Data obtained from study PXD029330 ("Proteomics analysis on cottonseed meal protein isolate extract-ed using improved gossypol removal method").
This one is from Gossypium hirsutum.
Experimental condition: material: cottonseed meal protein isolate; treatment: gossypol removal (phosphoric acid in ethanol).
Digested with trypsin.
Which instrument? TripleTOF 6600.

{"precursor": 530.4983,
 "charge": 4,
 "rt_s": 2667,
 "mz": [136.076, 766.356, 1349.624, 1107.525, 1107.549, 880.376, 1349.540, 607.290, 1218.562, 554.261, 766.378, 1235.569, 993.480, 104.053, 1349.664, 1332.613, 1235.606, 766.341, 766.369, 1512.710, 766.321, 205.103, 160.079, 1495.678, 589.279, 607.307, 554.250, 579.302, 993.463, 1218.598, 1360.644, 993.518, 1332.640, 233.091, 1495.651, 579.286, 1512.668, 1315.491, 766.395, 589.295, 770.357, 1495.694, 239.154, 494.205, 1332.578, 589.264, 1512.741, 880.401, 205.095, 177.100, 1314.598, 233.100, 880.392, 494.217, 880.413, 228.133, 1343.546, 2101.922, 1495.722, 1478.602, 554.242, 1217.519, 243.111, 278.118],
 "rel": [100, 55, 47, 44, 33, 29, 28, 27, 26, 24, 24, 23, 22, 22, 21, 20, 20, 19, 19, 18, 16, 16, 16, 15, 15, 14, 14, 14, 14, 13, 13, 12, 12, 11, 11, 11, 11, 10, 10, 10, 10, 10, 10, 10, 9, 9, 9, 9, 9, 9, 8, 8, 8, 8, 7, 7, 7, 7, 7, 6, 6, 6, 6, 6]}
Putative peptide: MTGFGLYNQNINPDHNQR, very high
Modified residues: none; Molecular formula: C90H135N29O29S; Calculated mass: 2117.9701 Da; Mass error: -2.8 ppm; Neutral mass: 2117.964 Da; Order not shown by the fragments: M1-T2, G3-G5, N8-Q9, P13-R18
Fragment matches: y6+ (766.356); y7+ (880.401); y8+ (993.480); y9+ (1107.525); y9++ (554.261); y11+ (1349.624); y12+ (1512.710); b2+ (233.091); b5+ (494.205); b6+ (607.290); b7+ (770.357); y10-NH3+ (1218.562); y11-NH3+ (1332.613); y12-NH3+ (1495.678); b6-H2O+ (589.279); a2+ (205.103); int. GF-CO (177.100); int. GF (205.095); int. NI (228.133); immonium M (104.053); immonium Y (136.076)